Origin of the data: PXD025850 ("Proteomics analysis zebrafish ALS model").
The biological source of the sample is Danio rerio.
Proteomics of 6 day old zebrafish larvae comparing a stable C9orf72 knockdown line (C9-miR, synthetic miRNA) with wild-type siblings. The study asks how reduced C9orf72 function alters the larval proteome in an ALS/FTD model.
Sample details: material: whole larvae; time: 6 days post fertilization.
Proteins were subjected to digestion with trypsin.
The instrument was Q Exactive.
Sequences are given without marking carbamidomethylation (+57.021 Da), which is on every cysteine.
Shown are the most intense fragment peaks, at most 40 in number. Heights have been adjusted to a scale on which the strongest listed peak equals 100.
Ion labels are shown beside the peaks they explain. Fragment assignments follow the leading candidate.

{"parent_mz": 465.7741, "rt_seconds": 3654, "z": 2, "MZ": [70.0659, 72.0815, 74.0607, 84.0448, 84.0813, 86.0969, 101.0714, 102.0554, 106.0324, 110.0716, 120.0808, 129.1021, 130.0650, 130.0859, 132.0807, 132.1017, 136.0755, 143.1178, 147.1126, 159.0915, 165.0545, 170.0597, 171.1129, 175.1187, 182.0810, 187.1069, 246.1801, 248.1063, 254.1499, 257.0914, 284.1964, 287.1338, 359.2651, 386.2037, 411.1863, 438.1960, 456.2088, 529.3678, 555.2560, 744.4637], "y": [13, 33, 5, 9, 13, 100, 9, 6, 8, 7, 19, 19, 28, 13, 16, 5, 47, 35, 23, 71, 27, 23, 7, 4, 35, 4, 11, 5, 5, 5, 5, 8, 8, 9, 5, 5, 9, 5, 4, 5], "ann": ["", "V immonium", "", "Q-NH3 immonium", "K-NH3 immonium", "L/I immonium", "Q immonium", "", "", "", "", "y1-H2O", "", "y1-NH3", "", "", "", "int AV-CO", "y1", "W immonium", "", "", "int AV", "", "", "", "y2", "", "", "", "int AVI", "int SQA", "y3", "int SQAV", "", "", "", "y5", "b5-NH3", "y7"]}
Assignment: WSQAVIVK
Estimated probability: 99%
Not ruled out: none close
Modified residues: none; Molecular formula: C44H71N11O11; Monoisotopic mass: 929.5335 Da; Error: +0.2 ppm; Intensity explained: 58%; Bond coverage: 5 of 7; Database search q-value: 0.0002; From protein: Titin isoform X1 (ttn.1, A0AC58GHJ4); Protein positions: 16420-16427; Taxon: Danio rerio; Measured neutral mass: 929.534 Da; Order not fixed by the main ion series: S2-Q3, A4-V5